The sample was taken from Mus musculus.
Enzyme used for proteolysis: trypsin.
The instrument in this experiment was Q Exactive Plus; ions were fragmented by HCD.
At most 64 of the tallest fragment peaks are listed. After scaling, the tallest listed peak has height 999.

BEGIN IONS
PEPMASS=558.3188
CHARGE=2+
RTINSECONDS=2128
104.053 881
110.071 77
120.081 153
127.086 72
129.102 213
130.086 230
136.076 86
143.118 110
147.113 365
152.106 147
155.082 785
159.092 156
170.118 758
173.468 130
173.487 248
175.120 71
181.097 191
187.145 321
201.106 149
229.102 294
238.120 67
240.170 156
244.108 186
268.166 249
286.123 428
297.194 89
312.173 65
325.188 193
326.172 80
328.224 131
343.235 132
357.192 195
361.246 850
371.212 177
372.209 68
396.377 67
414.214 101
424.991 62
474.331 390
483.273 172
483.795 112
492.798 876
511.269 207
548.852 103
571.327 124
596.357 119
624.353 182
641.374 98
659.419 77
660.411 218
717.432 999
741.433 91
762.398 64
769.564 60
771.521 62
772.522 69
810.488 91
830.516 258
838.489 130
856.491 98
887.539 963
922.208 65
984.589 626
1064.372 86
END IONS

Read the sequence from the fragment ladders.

The precursor at m/z 558.3188 with charge 2+ has a neutral mass of 1114.623 Da.

y series (read from the C-terminus; start 19.018, water plus a proton):
y1 147.113: +128.095 = K
y? 361.246: +214.133 = tentatively L/I + T, order unknown
y? 474.331: +113.085 = L/I
y? 660.411: +186.080 = W
y? 717.432: +57.021 = G
y? 830.516: +113.084 = L/I
y? 887.539: +57.023 = G
y? 984.589: +97.050 = P
Last y ion to whole peptide (MH+): 131.04 = M

Series: b; read from: N-terminus; start: a proton (1.007):
b2 229.102: +228.095 = tentatively D + L/I, or E + V, or M + P, or N + N, order unknown
b3 286.123: +57.021 = G

Reading, N- to C-terminus: MPGLGWL[gap 214.133]K (unresolved stretches are given as masses). L is written for L/I.

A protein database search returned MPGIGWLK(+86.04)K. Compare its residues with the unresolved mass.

The gap of 214.133 is K(+86.04), calculated 214.132.
The peptide's calculated mass is 1114.621 Da.

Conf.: fairly confident
Ions assigned: 147.11 y1 | 361.25 y2 | 474.33 y3 | 660.41 y4 | 717.43 y5 | 830.52 y6 | 887.54 y7 | 984.59 y8 | 492.80 y8(2+) | 229.10 b2 | 286.12 b3 | 129.10 y1-H2O | 130.09 y1-NH3 | 343.24 y2-H2O | 201.11 a2 | 127.09 int PG-CO | 155.08 int PG | 244.11 int GW | 268.17 int PGI | 325.19 int PGIG | 328.22 int LK(+86.04) | 357.19 int IGW | 414.21 int GIGW | 511.27 int PGIGW | 571.33 int GWLK(+86.04) | 624.35 int PGIGWL | 104.05 immonium M | 159.09 immonium W